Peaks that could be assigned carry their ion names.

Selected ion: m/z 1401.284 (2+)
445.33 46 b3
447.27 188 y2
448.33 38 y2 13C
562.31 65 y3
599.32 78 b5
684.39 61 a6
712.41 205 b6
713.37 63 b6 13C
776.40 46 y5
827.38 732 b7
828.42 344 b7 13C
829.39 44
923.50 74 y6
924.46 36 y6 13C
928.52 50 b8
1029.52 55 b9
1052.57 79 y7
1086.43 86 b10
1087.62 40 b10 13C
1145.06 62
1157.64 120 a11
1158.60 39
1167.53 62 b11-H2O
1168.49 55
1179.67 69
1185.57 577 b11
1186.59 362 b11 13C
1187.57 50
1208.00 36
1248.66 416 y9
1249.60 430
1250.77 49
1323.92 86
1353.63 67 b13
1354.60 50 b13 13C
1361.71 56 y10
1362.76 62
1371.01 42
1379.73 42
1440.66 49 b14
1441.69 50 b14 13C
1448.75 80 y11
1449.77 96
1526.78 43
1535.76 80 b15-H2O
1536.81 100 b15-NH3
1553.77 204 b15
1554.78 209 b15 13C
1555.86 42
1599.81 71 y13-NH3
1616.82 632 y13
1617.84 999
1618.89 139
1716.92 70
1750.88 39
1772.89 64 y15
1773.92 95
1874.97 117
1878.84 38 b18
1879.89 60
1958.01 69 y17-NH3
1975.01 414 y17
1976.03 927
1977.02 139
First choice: [TMT6plex]-ASGPGLN[Deamidated]TTGVPASLPVEFTIDAK[TMT6plex] - secure, 99%
PTMs: a TMT 6/10/11-plex tag on the N-terminus, deamidation on N7 and a TMT 6/10/11-plex tag on K24; Formula: C120[13C]8H207N27[15N]2O40; Theoretical neutral mass: 2800.5264 Da; Matched intensity: 61%; Protein match: Filamin-A (FLNA, P21333); Protein positions: 1550-1573; Residues whose order the peaks leave open: A1-G3, P4-G5, P12-A13, P16-V17, T20-I21, A23-K24

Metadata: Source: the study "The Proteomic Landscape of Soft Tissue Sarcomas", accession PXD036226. Sample: Homo sapiens. Recorded for this sample: material: formalin-fixed paraffin-embedded tumour tissue; clinical group: soft tissue sarcoma; mixed: 10 sarcoma patient samples plus pooled reference; fraction: high-pH fraction 05. The digesting enzyme was trypsin. Fragmentation by CID; spectra measured on Orbitrap Fusion Lumos. MS2 resolution: low (0.5 m/z tolerance).